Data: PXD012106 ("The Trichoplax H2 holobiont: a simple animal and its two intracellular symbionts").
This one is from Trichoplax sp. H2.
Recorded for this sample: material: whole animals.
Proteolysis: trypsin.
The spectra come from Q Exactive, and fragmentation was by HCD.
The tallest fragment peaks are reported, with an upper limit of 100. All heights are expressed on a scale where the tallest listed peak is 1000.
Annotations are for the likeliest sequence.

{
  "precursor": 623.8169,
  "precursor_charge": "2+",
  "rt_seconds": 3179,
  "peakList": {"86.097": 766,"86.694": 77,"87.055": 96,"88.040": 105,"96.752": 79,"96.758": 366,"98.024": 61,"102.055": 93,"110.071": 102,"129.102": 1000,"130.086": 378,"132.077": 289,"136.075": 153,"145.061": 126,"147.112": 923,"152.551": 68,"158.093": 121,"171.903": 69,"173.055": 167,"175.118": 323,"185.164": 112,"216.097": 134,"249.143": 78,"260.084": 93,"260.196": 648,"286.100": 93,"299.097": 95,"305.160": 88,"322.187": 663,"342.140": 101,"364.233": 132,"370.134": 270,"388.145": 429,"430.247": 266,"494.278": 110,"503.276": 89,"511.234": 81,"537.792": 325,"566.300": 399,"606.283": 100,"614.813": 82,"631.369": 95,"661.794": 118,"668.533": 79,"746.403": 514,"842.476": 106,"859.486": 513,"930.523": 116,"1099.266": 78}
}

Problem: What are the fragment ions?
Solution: L/I immonium (86.10) | N immonium (87.06) | a1 (88.04) | E immonium (102.06) | y1-H2O (129.10) | y1-NH3 (130.09) | a2 (145.06) | y1 (147.11) | b2 (173.06) | internal SGA (216.10) | b3 (260.08) | y2 (260.20) | b4-H2O (299.10) | b5-H2O (370.13) | b5 (388.15) | y7^2 (430.25) | y9^2 (494.28) | y4 (503.28) | y10^2 (537.79) | y11^2 (566.30) | p-H2O^2 (614.81) | y5 (631.37) | y6 (746.40) | y7 (859.49) | y8 (930.52)

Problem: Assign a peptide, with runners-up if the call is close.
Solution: DGSGAIDKNELK - confident

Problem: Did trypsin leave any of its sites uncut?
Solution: 1; cleavage was missed after K8.

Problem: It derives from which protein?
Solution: EF-hand domain-containing protein (TRIADDRAFT_30001, B3S6T4, Trichoplax adhaerens), residues 96 to 107.

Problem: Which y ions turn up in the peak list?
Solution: y1, y2, y4, y5, y6, y7, y8, y9, y10 and y11.